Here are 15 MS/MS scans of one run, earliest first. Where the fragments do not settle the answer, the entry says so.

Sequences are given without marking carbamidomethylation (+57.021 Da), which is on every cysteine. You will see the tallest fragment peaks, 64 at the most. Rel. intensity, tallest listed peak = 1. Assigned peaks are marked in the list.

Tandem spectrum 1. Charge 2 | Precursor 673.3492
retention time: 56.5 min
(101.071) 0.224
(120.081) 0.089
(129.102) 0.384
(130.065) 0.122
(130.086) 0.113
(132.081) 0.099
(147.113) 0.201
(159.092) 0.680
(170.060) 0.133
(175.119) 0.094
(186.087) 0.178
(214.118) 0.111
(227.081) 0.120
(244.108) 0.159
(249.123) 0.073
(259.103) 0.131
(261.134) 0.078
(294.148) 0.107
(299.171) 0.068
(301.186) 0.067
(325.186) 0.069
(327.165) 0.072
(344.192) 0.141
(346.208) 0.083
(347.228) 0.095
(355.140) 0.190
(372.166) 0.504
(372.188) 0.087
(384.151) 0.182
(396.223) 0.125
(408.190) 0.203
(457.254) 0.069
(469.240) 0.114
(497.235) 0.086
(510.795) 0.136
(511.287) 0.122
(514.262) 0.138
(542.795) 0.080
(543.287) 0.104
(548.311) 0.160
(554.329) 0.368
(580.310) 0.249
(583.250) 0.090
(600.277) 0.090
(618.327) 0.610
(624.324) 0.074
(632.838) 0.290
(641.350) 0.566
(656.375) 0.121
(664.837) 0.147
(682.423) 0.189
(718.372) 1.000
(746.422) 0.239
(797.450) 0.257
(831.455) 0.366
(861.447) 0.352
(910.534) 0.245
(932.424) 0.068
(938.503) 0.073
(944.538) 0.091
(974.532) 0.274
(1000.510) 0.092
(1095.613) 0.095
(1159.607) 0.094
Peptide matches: no reliable match

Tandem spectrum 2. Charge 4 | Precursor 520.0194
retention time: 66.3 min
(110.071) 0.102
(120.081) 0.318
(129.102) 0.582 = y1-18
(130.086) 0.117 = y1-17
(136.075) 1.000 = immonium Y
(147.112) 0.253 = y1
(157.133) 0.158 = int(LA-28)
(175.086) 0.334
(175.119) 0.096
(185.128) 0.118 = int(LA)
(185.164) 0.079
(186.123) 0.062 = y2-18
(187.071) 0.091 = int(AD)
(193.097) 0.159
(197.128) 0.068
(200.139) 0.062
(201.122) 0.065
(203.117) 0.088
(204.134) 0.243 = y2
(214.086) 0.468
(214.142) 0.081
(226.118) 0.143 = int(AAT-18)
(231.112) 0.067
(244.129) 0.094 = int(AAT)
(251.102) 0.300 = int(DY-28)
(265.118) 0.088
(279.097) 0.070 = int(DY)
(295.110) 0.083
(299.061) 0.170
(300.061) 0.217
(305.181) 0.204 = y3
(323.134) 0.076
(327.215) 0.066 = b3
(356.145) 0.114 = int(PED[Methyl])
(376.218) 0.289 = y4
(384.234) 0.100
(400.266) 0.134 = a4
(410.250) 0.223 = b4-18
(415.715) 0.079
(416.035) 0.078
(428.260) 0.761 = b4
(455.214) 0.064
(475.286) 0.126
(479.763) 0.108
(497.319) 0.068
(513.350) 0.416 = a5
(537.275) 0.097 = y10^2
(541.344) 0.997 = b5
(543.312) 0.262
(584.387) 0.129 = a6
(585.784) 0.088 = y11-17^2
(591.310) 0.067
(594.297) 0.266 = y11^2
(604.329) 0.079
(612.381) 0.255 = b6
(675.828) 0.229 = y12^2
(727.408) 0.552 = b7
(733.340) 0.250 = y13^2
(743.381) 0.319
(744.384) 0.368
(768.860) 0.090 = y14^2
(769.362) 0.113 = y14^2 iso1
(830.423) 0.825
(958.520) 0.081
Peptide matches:
  RIGTLADYNE[Methyl]KPED[Methyl]AATGK (long shot, 25%)
  RIGTLADYNEKPE[Methyl]D[Methyl]AATGK (long shot, 25%)
  RIGTLADYNEK[Methyl]PED[Methyl]AATGK (long shot, 15%)
  RIGTLADYNE[Methyl]KPE[Methyl]DAATGK (long shot, 10%)
The doubt is over which residue is modified.

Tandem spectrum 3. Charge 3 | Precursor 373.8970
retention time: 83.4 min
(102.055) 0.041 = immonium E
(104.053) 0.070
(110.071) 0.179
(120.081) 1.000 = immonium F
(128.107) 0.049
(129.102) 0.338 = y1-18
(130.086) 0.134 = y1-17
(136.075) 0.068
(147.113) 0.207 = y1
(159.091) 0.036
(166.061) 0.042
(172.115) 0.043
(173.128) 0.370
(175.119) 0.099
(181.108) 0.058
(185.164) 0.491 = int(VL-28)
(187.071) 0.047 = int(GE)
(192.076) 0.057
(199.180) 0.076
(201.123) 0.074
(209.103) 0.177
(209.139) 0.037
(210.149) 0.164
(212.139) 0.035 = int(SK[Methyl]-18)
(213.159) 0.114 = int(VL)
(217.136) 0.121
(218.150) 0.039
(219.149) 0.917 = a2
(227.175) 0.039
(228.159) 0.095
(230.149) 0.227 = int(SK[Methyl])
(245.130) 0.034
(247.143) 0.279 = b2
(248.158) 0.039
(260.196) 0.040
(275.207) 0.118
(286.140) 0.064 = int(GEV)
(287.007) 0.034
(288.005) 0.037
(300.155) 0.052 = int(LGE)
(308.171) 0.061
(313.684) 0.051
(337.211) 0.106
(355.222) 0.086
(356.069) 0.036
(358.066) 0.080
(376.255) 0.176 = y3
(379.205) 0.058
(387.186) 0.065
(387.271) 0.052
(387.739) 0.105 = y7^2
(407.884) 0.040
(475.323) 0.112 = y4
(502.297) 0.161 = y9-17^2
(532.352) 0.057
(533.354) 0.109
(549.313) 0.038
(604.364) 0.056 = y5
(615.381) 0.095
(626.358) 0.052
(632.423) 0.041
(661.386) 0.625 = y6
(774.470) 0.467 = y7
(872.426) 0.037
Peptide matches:
  VFVLGEVSK[Methyl]K (toss-up, 60%)

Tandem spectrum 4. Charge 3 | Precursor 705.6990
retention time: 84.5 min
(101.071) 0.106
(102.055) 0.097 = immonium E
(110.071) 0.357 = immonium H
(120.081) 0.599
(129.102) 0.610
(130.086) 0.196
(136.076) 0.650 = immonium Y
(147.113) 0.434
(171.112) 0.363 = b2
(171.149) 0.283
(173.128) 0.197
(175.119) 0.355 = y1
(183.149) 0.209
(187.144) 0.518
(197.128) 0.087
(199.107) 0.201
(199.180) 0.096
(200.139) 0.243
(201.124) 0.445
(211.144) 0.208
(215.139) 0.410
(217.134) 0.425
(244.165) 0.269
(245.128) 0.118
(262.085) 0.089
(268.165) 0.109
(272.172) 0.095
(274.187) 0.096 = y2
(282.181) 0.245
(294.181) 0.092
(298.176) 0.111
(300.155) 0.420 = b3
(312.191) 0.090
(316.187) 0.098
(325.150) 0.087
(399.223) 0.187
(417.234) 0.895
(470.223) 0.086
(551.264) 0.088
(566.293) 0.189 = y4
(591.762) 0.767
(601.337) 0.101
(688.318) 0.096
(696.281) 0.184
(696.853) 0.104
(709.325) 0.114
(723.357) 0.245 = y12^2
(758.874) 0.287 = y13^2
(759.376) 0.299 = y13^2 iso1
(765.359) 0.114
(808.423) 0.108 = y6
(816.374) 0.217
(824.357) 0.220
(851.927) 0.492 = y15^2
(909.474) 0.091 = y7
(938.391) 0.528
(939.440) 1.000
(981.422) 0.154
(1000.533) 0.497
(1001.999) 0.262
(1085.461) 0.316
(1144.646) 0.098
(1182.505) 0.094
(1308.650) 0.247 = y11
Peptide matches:
  LGEISVAHN[Deamidated]GNLTNKYEVR (likely, 80%)
  LGEISVAHNGN[Deamidated]LTNKYEVR (long shot, 10%)
The doubt is over which residue is modified.

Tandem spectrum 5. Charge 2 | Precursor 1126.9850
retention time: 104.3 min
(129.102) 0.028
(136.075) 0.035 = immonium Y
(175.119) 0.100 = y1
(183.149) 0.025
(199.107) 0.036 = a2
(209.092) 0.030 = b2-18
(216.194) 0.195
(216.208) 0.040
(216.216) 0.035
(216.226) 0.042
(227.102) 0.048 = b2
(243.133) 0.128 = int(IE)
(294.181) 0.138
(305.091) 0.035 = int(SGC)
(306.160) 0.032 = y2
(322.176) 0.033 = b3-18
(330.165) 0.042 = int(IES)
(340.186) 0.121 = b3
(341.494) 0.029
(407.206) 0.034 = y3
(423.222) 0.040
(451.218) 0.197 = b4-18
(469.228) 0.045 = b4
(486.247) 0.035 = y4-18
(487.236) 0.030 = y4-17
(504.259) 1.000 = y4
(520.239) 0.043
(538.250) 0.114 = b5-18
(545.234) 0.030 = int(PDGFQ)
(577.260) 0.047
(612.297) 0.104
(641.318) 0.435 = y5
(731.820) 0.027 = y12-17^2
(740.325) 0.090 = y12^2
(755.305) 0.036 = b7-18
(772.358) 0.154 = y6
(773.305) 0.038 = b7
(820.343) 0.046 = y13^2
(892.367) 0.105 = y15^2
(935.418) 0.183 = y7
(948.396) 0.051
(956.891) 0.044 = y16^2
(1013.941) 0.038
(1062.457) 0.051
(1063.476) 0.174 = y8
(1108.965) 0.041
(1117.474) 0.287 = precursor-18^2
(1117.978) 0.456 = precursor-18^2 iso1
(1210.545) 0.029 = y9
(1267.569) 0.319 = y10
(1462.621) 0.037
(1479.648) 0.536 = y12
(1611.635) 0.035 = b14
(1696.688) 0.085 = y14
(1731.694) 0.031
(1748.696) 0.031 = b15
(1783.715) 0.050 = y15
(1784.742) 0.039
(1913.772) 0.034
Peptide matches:
  EPIESGCPDGFQYMHPTMR selected as M+1 (near certain, 99%)

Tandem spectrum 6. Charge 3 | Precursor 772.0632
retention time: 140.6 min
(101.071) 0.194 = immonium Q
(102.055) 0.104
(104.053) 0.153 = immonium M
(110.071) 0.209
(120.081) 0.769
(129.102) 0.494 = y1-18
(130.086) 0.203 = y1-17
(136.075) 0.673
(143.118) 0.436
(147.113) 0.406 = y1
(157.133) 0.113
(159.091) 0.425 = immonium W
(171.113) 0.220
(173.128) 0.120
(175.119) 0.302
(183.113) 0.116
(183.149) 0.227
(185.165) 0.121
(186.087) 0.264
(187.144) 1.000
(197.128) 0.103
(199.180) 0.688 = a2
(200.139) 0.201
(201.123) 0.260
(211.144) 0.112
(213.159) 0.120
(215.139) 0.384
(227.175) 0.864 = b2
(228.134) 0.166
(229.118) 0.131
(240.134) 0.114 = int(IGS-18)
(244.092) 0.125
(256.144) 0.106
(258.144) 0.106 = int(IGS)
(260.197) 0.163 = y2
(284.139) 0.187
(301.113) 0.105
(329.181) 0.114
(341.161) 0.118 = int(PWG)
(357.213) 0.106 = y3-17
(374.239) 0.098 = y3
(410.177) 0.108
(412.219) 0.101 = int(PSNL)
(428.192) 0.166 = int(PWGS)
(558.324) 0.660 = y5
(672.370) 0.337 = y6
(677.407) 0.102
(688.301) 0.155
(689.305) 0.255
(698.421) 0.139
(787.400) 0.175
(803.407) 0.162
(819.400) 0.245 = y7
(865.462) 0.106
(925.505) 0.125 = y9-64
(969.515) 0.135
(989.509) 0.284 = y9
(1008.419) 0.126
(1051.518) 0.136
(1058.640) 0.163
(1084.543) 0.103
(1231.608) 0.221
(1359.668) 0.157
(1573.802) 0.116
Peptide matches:
  ILMPWGSPIGSGQGLM[Oxidation]NPSNLK selected as M+1 (very likely, 85%)

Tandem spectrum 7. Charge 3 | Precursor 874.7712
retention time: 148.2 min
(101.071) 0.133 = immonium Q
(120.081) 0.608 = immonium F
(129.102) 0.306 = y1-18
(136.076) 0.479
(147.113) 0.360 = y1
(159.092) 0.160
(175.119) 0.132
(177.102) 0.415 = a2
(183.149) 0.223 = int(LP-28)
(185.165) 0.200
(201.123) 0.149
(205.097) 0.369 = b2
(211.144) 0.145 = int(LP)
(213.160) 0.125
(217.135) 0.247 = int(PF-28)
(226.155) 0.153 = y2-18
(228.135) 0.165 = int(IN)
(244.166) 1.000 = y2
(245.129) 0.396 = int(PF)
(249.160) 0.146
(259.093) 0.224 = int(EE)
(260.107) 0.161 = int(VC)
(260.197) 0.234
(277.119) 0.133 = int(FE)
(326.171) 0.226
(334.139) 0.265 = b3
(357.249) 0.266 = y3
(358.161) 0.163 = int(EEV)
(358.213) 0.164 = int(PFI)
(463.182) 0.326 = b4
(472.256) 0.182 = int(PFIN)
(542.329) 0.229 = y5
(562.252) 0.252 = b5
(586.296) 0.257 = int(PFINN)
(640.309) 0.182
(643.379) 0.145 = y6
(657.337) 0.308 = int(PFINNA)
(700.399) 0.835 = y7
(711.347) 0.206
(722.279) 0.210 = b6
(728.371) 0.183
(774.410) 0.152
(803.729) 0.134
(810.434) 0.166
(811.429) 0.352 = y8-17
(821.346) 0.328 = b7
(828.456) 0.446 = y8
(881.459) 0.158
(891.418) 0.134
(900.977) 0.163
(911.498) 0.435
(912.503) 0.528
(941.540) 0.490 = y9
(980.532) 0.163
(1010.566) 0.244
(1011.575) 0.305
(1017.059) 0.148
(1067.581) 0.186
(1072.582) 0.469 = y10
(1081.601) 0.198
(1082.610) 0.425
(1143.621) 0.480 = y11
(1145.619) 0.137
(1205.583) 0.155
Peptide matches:
  GFEEVCVPFINNAAMLQGTGQLPK selected as M+2 (near certain, 98%)

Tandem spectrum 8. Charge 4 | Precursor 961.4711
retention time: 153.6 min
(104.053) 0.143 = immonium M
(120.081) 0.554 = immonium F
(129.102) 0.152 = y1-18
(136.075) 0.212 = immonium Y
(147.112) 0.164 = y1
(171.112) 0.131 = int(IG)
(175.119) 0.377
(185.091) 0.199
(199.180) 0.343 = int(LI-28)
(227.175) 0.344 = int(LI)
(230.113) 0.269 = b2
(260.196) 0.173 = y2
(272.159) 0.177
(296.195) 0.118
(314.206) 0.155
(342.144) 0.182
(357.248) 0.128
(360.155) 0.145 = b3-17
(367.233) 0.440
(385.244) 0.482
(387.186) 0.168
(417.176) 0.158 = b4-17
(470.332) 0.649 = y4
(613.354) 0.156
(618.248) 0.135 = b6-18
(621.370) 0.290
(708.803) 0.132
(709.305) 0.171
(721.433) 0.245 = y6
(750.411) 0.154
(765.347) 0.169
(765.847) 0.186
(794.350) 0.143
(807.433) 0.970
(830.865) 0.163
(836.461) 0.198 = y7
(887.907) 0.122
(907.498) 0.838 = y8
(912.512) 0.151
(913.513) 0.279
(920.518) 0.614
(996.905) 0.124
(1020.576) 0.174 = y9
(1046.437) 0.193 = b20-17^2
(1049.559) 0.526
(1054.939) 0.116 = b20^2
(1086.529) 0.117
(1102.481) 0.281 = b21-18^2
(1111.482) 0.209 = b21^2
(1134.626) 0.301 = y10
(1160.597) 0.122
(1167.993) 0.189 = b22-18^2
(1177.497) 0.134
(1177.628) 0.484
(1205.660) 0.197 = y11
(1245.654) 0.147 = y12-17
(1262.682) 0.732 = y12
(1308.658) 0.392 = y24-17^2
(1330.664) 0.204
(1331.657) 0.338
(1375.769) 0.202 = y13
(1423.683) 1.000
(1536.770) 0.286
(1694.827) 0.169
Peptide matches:
  QTFGSDGPPASYEDFSHADVIMLIGANIADNHPILK selected as M+2 (very likely, 90%)

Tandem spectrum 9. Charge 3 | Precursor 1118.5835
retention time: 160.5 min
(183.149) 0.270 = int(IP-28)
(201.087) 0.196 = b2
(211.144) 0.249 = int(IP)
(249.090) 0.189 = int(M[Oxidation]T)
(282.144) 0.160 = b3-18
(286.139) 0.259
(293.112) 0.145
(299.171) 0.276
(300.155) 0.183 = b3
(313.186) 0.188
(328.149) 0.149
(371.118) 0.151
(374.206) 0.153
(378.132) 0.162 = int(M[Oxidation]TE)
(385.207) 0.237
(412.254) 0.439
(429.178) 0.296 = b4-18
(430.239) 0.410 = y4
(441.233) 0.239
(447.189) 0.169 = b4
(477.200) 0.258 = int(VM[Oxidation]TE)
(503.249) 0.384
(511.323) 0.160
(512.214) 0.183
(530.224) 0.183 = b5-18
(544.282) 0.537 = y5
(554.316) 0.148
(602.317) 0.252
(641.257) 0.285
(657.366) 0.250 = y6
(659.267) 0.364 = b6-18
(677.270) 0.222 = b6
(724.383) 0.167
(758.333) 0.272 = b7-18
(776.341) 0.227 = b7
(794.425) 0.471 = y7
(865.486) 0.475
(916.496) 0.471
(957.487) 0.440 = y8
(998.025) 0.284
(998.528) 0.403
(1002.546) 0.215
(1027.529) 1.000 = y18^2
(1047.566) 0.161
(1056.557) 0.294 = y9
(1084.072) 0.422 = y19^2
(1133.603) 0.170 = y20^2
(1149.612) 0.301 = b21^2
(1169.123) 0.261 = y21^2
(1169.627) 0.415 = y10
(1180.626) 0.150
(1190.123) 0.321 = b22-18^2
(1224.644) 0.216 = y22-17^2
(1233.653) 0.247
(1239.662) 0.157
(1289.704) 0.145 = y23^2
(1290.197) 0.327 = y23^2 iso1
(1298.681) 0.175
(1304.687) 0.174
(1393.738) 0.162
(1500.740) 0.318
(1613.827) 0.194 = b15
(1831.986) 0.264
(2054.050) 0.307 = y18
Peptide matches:
  EAVM[Oxidation]TEVIKAVIPSELLS[Formyl]DDIVYHINPTGR (toss-up, 60%)
  EAVM[Oxidation]TEVIKAVIPS[Formyl]ELLSDDIVYHINPTGR (long shot, 20%)
The doubt is over which residue is modified.

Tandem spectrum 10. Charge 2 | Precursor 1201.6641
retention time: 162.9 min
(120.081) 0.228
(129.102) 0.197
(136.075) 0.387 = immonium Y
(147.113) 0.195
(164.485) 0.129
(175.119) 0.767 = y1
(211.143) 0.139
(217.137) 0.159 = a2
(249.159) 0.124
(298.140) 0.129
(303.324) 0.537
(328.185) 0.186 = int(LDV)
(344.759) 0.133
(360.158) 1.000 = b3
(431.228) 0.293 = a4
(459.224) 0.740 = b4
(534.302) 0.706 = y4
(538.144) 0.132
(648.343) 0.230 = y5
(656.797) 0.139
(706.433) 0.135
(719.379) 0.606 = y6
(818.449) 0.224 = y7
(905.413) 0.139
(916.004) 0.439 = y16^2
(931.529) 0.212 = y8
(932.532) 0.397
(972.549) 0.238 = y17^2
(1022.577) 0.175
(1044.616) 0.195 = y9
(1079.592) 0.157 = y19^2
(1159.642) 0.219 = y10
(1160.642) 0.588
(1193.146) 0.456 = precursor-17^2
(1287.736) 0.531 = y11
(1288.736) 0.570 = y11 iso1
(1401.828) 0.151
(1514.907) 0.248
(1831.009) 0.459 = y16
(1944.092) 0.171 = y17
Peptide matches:
  MLDVISN[Deamidated]DLLKDILVANPYVR (very likely, 85%)

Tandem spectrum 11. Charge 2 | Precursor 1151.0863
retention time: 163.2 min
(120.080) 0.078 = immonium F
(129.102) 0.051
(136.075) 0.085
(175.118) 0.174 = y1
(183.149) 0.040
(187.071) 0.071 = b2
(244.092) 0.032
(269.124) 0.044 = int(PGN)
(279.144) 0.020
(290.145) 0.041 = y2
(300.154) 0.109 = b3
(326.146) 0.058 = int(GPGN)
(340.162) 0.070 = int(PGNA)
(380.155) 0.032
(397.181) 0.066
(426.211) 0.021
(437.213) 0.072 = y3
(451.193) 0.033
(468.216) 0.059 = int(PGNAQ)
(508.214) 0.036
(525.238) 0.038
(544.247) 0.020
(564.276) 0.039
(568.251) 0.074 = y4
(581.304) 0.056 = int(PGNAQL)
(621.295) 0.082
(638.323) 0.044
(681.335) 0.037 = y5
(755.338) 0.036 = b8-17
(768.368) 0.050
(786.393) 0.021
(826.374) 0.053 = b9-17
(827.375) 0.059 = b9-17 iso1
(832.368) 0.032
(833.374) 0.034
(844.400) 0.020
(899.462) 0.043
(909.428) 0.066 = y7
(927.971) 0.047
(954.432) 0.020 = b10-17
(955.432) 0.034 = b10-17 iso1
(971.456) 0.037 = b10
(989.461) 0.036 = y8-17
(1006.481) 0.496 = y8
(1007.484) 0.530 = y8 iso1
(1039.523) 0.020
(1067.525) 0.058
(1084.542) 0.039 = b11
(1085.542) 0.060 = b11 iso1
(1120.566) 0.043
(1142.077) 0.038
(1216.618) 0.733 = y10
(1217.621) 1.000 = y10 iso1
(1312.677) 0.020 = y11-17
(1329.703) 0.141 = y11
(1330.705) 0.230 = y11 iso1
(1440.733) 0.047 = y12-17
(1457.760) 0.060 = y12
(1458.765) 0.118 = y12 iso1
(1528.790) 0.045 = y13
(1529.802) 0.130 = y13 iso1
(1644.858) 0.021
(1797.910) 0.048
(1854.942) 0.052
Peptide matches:
  GELFGPGNAQLPLPPMLMFDR selected as M+1 (near certain, 99%)

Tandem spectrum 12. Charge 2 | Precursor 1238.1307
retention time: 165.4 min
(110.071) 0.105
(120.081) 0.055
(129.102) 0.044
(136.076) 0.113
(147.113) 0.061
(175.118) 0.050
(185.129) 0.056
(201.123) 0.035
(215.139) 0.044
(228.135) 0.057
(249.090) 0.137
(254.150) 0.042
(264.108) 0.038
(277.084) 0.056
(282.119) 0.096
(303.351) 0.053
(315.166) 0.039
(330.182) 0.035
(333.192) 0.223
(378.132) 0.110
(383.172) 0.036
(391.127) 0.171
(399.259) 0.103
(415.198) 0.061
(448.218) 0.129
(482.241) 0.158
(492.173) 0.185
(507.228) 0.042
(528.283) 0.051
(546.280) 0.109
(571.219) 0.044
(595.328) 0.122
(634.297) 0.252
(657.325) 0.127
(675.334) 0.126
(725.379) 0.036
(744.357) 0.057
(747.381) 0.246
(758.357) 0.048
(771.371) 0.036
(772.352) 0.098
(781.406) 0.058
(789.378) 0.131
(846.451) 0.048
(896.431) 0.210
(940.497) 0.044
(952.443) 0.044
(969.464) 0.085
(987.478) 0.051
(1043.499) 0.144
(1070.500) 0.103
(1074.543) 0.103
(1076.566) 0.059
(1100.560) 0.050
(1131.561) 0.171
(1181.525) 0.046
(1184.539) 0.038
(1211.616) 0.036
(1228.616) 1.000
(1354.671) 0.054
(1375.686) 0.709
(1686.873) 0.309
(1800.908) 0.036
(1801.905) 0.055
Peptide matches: no peptide assigned

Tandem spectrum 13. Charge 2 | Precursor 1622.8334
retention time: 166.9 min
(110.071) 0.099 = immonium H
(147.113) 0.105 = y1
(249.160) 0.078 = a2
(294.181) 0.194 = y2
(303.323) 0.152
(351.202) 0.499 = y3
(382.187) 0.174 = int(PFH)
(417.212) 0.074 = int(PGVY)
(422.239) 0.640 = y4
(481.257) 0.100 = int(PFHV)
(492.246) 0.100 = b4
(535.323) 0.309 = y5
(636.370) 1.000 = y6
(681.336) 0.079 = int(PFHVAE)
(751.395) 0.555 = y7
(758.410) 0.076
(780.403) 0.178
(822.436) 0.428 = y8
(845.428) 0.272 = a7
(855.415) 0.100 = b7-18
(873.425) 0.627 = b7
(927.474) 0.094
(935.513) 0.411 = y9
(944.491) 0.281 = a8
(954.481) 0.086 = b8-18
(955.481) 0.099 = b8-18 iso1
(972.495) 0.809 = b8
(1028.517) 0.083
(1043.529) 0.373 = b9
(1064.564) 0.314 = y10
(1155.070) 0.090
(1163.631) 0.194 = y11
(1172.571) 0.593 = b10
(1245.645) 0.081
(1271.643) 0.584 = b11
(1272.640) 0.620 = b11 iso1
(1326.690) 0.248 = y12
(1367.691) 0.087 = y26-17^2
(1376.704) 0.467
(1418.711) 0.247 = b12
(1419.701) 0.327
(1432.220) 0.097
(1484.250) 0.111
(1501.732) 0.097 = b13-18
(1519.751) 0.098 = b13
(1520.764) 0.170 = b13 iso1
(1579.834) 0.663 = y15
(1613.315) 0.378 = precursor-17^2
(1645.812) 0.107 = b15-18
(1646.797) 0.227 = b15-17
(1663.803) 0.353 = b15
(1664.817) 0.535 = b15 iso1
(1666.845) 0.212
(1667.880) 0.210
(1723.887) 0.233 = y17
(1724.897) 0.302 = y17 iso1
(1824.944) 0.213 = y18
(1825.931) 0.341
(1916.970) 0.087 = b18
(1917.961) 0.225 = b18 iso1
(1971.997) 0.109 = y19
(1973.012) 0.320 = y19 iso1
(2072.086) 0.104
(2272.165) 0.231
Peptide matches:
  YLSQPFHVAEVFTGSPGVYVELADTLAGFK selected as M+2 (near certain, 99%)

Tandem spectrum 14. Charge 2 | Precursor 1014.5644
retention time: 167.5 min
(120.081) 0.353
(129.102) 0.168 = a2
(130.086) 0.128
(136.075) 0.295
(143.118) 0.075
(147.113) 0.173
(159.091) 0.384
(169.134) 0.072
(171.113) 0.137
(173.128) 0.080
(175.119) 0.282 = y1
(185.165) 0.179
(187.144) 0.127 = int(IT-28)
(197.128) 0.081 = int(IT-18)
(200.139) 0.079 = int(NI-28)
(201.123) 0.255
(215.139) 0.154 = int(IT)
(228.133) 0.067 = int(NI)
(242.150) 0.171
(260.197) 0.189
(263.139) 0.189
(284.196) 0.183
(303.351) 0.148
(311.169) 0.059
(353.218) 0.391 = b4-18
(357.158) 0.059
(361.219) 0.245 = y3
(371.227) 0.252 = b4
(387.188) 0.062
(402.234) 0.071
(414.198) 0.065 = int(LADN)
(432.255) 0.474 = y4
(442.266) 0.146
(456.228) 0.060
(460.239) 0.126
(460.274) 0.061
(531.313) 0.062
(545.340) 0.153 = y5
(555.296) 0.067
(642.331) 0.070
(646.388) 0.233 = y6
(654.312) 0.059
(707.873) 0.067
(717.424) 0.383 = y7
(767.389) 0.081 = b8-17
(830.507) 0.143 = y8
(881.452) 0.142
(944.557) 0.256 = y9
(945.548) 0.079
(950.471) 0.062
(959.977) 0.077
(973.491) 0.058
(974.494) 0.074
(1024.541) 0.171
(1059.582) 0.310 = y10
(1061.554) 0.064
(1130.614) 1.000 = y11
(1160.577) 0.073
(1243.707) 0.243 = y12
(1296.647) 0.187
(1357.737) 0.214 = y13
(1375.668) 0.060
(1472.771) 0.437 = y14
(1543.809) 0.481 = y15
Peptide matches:
  GVITLADNIADNIATIASVR selected as M+1 (near certain, 99%)

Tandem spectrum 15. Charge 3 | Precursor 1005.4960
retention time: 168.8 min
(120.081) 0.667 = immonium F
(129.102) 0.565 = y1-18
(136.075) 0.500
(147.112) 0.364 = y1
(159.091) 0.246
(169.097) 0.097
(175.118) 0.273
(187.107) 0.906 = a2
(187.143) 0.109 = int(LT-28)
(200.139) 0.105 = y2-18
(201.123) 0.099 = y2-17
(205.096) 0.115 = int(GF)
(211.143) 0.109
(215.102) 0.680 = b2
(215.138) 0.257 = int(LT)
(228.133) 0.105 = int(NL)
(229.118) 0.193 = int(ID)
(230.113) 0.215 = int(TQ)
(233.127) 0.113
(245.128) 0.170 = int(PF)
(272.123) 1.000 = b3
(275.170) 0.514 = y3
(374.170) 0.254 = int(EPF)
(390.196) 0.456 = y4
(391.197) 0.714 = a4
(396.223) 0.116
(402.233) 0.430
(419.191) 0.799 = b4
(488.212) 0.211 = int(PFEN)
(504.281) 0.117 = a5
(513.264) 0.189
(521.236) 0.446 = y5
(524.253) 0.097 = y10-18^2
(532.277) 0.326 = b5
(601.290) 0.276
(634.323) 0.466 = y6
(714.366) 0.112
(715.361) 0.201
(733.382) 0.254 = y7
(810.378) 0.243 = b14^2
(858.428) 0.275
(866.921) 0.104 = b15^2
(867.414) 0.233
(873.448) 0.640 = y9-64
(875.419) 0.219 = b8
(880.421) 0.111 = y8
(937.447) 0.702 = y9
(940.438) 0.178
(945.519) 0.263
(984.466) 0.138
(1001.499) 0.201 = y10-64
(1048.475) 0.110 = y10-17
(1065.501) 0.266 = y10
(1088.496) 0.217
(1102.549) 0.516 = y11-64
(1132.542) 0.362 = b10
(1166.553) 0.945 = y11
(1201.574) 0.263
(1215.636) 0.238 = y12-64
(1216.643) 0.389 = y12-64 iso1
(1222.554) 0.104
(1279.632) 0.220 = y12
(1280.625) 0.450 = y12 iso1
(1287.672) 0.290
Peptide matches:
  DVGFIDDLKEPFENLLTQGM[Oxidation]VLMDGAK selected as M+3 (very likely, 85%)
  DVGFIDDLKEPFEN[Deamidated]LLTQGM[Oxidation]VLMDGAK selected as M+2 (long shot, 15%)
The extra dalton could be deamidation or an isotope peak.

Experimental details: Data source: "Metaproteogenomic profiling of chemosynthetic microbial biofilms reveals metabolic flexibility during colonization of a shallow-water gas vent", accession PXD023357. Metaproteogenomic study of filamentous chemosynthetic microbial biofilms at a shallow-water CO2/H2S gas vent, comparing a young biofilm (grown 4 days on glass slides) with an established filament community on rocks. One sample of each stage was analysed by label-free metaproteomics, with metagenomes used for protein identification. Experimental condition: organism: microbial mat metagenome (Epsilon- and Gammaproteobacteria); material: filamentous microbial biofilm; setting: shallow-water marine gas vent, about 3 m depth; extract: total protein, Laemmli buffer and urea, in-gel trypsin digest; method: label-free nanoLC-MS/MS, C18, Q Exactive HF, data-dependent acquisition. Proteins were digested with trypsin.